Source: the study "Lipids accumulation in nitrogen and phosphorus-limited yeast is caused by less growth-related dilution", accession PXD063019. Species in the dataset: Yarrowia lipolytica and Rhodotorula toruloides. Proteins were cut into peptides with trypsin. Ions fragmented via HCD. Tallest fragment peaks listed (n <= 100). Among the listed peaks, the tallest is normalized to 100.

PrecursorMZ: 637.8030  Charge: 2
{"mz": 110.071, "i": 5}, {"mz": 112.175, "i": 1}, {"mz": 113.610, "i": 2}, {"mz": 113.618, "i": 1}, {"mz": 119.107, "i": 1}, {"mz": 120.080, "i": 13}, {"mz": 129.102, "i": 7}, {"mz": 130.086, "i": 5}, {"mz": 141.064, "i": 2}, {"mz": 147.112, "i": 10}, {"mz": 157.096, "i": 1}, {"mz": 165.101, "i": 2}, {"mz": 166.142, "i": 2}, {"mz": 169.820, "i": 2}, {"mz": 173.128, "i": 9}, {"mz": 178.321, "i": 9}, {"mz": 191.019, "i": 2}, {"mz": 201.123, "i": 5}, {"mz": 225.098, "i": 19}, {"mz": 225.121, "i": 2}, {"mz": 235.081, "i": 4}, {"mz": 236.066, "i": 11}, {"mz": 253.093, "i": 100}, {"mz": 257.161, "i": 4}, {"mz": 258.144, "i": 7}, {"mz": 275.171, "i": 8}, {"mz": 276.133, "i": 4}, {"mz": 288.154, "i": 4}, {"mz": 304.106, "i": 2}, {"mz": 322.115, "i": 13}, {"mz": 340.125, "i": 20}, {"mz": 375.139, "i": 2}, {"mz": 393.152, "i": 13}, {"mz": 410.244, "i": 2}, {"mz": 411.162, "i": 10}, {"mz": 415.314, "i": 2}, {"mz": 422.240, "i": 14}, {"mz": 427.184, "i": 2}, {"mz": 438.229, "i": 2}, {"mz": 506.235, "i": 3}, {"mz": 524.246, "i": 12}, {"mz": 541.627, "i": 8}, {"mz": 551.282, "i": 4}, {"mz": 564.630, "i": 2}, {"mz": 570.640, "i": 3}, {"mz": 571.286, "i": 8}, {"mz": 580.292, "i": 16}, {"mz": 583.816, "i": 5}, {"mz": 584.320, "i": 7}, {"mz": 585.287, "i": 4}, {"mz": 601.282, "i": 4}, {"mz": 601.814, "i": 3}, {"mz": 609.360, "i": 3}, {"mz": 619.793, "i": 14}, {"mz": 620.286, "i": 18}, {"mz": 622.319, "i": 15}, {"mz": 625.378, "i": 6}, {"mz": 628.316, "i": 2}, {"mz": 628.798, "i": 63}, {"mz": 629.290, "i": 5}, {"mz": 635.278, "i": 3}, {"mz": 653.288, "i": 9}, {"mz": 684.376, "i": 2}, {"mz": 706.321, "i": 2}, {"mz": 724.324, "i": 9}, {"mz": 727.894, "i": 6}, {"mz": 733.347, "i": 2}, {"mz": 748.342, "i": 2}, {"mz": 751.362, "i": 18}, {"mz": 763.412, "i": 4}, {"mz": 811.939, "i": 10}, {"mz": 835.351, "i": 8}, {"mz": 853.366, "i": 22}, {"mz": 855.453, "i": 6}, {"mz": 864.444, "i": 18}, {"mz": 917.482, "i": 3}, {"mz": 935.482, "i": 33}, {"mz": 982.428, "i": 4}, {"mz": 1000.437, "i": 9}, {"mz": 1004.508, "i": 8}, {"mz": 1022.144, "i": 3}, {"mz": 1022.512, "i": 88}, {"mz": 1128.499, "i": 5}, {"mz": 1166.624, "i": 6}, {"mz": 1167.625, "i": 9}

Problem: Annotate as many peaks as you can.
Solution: 147.112 y1+; 275.171 y2+; 422.240 y3+; 551.282 y4+; 622.319 y5+; 751.362 y6+; 864.444 y7+; 935.482 y8+; 1022.512 y9+; 580.292 y10++; 253.093 b2+; 340.125 b3+; 411.162 b4+; 524.246 b5+; 653.288 b6+; 724.324 b7+; 853.366 b8+; 427.184 b8++; 1000.437 b9+; 1128.499 b10+; 129.102 y1-H2O+; 130.086 y1-NH3+; 257.161 y2-H2O+; 258.144 y2-NH3+; 733.347 y6-H2O+; 1004.508 y9-H2O+; 571.286 y10-H2O++; 235.081 b2-H2O+; 322.115 b3-H2O+; 393.152 b4-H2O+; 506.235 b5-H2O+; 635.278 b6-H2O+; 706.321 b7-H2O+; 835.351 b8-H2O+; 982.428 b9-H2O+; 225.098 a2+; 628.798 p-H2O++; 629.290 p-NH3++; 276.133 internal-FQ; 110.071 H immonium; 120.080 F immonium

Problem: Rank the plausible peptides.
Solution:
1) DHSALEAEFQK - 0.99

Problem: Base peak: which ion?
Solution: That peak, m/z 253.093, is b2+: the first 2 residues (DH), charge 1+.

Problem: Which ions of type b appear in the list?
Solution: b2, b3, b4, b5, b6, b7, b8, b9 and b10.

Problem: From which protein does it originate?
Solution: Nucleosome assembly protein 1-like 1 (Rt10032_c04g1744, A0A511KBG7, Rhodotorula toruloides), residues 111 to 121; number of other genes with the same peptide: 3.